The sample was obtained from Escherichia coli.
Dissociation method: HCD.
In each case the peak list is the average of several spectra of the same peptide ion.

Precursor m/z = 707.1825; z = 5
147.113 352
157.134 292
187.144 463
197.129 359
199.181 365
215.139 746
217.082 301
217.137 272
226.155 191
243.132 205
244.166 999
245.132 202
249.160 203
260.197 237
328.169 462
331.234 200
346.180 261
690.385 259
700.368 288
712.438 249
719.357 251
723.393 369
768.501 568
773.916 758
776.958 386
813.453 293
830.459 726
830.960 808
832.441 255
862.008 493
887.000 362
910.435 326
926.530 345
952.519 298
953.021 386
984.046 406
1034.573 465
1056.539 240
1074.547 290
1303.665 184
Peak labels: 147.11 y1, 260.20 y2, 331.23 y3, 768.50 y8, 712.44 y14++, 776.96 y15++, 862.01 y17++, 926.53 y18++, 984.05 y19++, 1034.57 y20++, 243.13 b2, 700.37 b6-H2O, 813.45 b7-H2O, 215.14 a2
Candidate: ELAKEFLEN[Deamidated]YLLTDEGLEAVNKDKPLGAVALK
ID confidence: 90%
Mods: deamidation on N9
Calculated monoisotopic mass: 3530.8760 Da
Backbone bonds with an ion: 11 of 31
Source protein: Maltose/maltodextrin-binding periplasmic protein (malE, P0AEX9)
Residues: 300-331
Organism: Escherichia coli
Stretches of unproven order: E1-L2, A3-L12, G16-L17, A19-K24, P25-V29